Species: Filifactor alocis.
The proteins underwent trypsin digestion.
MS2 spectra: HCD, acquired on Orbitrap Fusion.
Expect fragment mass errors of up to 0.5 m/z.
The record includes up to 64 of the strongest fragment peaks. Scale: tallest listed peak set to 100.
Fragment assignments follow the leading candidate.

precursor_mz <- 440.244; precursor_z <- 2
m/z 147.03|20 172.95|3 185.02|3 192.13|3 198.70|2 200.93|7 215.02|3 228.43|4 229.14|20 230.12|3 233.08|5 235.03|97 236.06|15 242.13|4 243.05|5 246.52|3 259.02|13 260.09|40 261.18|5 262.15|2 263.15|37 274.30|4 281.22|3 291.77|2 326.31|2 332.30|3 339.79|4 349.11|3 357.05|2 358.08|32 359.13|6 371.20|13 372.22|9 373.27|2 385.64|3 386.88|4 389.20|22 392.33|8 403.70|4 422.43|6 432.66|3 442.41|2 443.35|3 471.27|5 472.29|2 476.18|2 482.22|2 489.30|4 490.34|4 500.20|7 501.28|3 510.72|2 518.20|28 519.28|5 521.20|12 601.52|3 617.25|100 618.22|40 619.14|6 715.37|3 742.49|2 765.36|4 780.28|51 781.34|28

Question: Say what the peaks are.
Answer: 147.03 = y1 +K, 260.09 = y2 +L, 389.20 = y3 +E, 518.20 = y4 +E, 617.25 = y5 +V, 780.28 = y6 +Y, 263.15 = b2 +VY, 242.13 = y2-H2O, 243.05 = y2-NH3, 371.20 = y3-H2O, 500.20 = y4-H2O, 715.37 = b6-H2O, 235.03 = a2, 519.28 = y4 iso1, 618.22 = y5 iso1, 781.34 = y6 iso1

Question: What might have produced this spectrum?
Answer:
- VYVEELK 99%

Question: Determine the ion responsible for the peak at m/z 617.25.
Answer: m/z 617.25 is assigned as y5, that is, the last 5 residues (VEELK), charge 1+.

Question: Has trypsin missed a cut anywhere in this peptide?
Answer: It has none.

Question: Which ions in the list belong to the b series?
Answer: b2.

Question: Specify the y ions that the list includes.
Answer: y1, y2, y3, y4, y5 and y6.